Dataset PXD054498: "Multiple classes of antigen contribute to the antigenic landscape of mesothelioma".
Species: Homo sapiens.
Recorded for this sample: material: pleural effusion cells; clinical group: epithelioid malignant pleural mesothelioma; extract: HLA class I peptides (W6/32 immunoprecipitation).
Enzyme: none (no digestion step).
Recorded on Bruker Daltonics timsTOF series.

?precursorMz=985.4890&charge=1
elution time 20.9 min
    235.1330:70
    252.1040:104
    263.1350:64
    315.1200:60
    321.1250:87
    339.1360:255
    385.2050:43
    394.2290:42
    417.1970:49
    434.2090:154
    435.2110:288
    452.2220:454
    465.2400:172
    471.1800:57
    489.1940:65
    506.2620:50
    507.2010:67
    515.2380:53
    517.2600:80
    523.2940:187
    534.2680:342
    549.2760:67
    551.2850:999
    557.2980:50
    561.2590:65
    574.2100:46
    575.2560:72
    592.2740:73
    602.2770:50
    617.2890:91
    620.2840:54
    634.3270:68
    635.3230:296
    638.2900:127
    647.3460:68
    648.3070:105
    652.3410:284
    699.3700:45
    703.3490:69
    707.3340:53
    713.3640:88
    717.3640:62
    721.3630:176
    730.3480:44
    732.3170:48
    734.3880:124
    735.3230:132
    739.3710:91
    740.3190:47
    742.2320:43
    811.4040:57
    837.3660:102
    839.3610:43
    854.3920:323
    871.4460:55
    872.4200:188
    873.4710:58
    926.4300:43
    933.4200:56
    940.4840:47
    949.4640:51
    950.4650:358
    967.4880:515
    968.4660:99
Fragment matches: b_2 252.1040; b_3 339.1360; y_4-18 417.1970; b_4-18 434.2090; y_4 435.2110; b_4 452.2220; a_5 523.2940; y_5 534.2680; b_5 551.2850; b_6-18 634.3270; b_6-17 635.3230; y_6 647.3460; b_6 652.3410; b_7-18 721.3630; y_7 734.3880; b_7 739.3710; b_8-17 837.3660; b_8 854.3920; y_8 871.4460; precursor-18 967.4880; precursor-17 968.4660
Top hit: NHSLVTSDL
Confidence: near certain
Could also be: none
Formula: C41H68N12O16 | Calculated monoisotopic mass: 984.4876 Da | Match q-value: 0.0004 | Taxon: Homo sapiens | Neutral mass: 984.482 Da | Order taken from the database: none